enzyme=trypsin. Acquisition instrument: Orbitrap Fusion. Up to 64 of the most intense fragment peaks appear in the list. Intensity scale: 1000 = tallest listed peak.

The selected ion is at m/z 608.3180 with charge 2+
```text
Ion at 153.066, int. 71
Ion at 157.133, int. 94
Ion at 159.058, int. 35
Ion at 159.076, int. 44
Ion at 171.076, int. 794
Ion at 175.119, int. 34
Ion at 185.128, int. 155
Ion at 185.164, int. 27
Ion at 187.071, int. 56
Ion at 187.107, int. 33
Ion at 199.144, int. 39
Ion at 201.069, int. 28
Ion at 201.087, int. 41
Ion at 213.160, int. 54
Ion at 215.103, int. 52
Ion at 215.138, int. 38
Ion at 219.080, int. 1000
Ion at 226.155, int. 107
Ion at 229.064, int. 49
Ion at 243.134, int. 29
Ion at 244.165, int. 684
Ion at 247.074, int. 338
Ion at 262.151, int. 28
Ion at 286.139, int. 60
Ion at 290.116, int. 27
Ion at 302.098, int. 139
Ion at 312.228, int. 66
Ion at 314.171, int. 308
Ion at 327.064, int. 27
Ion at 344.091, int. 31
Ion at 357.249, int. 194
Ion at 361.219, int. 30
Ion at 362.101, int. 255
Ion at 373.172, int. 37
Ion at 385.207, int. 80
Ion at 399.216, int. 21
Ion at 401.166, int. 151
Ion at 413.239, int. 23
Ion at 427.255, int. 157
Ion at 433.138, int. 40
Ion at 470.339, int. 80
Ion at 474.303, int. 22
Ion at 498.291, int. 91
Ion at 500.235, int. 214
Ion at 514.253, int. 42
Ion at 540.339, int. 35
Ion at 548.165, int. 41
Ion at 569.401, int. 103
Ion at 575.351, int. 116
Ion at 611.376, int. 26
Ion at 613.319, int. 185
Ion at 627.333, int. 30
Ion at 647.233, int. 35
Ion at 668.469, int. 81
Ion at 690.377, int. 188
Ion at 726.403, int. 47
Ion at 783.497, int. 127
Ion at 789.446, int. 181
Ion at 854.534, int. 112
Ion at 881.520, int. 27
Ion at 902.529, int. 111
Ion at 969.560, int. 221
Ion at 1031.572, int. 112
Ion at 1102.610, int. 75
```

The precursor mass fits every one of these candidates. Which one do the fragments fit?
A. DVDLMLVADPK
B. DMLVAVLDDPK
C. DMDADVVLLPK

Which one? C, DMDADVVLLPK.

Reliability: almost certain, 99%
Fragment ions: 159.076: internal DA-CO; 185.164: internal VL-CO; 187.071: internal DA; 187.107: internal DV-CO; 199.144: internal VV; 213.160: internal VL; 215.103: internal DV; 219.080: a2; 226.155: y2-H2O; 229.064: b2-H2O; 244.165: y2; 247.074: b2; 286.139: internal ADV; 302.098: internal DAD; 312.228: internal VVL; 314.171: internal DVV; 344.091: b3-H2O; 357.249: y3; 362.101: b3; 385.207: internal ADVV; 401.166: internal DADV; 427.255: internal DVVL; 433.138: b4; 548.165: b5; 569.401: y5; 647.233: b6; 668.469: y6; 783.497: y7; 854.534: y8; 969.560: y9